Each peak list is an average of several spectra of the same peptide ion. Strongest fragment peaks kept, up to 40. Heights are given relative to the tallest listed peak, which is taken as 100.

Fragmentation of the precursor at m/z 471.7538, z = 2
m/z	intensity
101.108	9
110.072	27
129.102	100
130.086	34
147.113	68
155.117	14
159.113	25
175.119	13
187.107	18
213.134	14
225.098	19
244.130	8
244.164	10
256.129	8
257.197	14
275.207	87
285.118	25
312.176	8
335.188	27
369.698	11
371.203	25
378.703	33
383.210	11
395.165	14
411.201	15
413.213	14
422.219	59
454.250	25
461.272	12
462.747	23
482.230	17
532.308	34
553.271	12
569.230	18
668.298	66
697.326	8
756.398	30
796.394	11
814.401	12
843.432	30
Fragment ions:
y1-H2O	129.10
y2	275.21
y1	147.11
b7	668.30
y8(2+)	422.22
y1-NH3	130.09
y5	532.31
y7(2+)	378.70
y7	756.40
y8	843.43
imm(H)	110.07
y6(2+)	335.19
a2	159.11
precursor-H2O(2+)	462.75
int(SH)	225.10
b2	187.11
b5	482.23
b4	411.20
y2-H2O	257.20
y8-H2O(2+)	413.21
int(HAAD)	395.17
y4	461.27
b6	553.27
b8	796.39
y7-H2O(2+)	369.70
imm(K)	101.11
b3-H2O	256.13
int(DK)	244.13
Leading candidate: VSSHAADKK
Posterior probability: 0.99
Theoretical neutral mass: 941.4930 Da; Intensity explained: 82%; Backbone bonds with an ion: 8 of 8; Source protein: Glutamine-binding periplasmic protein (glnH, P0AEQ3); Species: Escherichia coli

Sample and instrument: Sample source (organism): Escherichia coli. Fragmented using HCD.